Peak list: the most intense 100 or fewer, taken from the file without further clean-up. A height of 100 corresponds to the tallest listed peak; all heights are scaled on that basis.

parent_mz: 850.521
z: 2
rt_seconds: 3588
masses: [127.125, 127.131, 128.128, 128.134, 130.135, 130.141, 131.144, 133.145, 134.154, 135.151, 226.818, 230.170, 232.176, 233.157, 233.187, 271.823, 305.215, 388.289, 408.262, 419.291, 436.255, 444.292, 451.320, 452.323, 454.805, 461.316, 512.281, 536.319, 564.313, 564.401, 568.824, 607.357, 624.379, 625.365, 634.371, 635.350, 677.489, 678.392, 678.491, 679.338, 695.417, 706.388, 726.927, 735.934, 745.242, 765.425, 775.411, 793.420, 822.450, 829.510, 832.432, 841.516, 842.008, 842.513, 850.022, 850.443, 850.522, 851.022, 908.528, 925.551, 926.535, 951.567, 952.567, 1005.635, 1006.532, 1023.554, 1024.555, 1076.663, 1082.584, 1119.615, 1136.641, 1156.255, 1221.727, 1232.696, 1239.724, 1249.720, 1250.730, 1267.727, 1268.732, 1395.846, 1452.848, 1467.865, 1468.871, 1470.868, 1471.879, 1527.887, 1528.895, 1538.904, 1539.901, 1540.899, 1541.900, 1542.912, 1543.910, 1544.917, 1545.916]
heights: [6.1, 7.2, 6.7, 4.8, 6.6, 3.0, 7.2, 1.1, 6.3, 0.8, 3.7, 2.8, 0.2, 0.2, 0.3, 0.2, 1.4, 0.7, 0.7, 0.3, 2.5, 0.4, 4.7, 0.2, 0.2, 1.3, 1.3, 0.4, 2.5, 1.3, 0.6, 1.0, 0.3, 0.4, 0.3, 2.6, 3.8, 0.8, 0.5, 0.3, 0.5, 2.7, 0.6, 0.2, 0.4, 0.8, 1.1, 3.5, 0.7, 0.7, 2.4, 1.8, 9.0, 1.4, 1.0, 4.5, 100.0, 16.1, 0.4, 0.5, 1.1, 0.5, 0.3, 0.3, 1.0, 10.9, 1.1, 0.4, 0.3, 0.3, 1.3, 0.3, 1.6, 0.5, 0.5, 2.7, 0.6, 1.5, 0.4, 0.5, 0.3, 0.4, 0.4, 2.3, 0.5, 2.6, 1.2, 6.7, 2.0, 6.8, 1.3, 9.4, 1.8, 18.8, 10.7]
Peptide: [TMTpro]-RYAGVGDIIK[TMTpro]
Reliability: almost certain
Modified residues: a TMTpro tag on the N-terminus and a TMTpro tag on K10
Monoisotopic mass: 1699.0278 Da
Explained intensity: 67%
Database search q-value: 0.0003
Assignments: 127.13 = tag reporter; 127.13 = tag reporter; 128.13 = tag reporter; 128.13 = tag reporter; 130.14 = tag reporter; 130.14 = tag reporter; 131.14 = tag reporter; 133.15 = tag reporter; 134.15 = tag reporter; 135.15 = tag reporter; 305.22 = tag ion; 451.32 = y1; 452.32 = y1 iso1; 461.32 = b1; 512.28 = b7++; 564.40 = y2; 568.82 = b8++; 607.36 = b2-NH3; 624.38 = b2; 625.37 = b9++; 677.49 = y3; 678.39 = b3-NH3; 678.49 = y3 iso1; 695.42 = b3; 841.52 = precursor-H2O++; 842.01 = precursor-NH3++; 842.51 = precursor-NH3++ iso1; 850.52 = precursor++; 851.02 = precursor++ iso1; 908.53 = b6; 1005.64 = y7; 1006.53 = b7-NH3; 1023.55 = b7; 1024.56 = b7 iso1; 1076.66 = y8; 1119.62 = b8-NH3; 1136.64 = b8; 1221.73 = y9-H2O; 1232.70 = b9-NH3; 1239.72 = y9; 1249.72 = b9; 1250.73 = b9 iso1

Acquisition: Digestion: trypsin. Spectra were acquired on Orbitrap Fusion Lumos.